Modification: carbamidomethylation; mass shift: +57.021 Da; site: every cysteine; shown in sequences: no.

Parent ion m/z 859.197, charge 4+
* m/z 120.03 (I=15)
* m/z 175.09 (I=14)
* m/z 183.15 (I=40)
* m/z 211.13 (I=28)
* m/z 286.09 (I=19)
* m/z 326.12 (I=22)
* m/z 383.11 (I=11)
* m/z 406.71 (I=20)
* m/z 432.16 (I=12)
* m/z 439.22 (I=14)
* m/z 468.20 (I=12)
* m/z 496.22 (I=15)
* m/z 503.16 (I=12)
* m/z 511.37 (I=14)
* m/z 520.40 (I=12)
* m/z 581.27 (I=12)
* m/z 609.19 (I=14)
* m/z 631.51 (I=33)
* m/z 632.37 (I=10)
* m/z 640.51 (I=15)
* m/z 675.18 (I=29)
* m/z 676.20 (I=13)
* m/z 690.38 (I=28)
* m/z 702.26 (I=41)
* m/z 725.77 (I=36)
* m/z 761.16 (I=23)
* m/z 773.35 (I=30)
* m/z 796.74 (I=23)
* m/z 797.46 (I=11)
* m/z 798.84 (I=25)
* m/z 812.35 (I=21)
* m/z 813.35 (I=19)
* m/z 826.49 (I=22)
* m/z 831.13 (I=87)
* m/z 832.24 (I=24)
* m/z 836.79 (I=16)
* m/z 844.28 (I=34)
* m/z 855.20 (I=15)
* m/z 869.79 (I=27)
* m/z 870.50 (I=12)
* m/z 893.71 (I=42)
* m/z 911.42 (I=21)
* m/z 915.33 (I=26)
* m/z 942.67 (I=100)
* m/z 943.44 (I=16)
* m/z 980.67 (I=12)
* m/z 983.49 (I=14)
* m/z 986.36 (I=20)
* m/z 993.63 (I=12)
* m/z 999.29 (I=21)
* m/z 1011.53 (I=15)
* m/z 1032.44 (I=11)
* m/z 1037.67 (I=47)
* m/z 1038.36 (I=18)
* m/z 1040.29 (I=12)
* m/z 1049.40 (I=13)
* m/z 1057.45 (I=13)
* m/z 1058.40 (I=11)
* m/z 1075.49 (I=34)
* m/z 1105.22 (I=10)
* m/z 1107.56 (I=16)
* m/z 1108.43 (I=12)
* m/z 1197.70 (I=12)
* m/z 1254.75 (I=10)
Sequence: LPLDGIFAVDSLLDRPTLNTQDQVHWQWR (99%)
PTMs: none | Calculated monoisotopic mass: 3432.7579 Da | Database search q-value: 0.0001 | Measured neutral mass: 3432.759 Da | Order taken from the database: L1-P2, A8-V9, D10-D14, R15-D22, W26-W28
Ion assignments: immonium F at 120.03, y1 at 175.09, a2 at 183.15, b2 at 211.13, y5++ at 406.71, b4 at 439.22, a5 at 468.20, b5 at 496.22, y7++ at 520.40, b6 at 609.19, y4 at 675.18, y4 isotope at 676.20, y5 at 812.35, y22+++ at 893.71, y6 at 911.42, y23+++ at 942.67, y15++ at 983.49, y25+++ at 999.29, y26+++ at 1037.67, y27+++ at 1075.49, y20++ at 1254.75

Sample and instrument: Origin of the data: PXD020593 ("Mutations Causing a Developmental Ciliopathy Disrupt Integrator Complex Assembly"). The study's record names Drosophila melanogaster and Homo sapiens. Experimental condition: strain: S2. Digest: trypsin. Spectra from Orbitrap Fusion. Fragment m/z values are accurate only to about 0.5.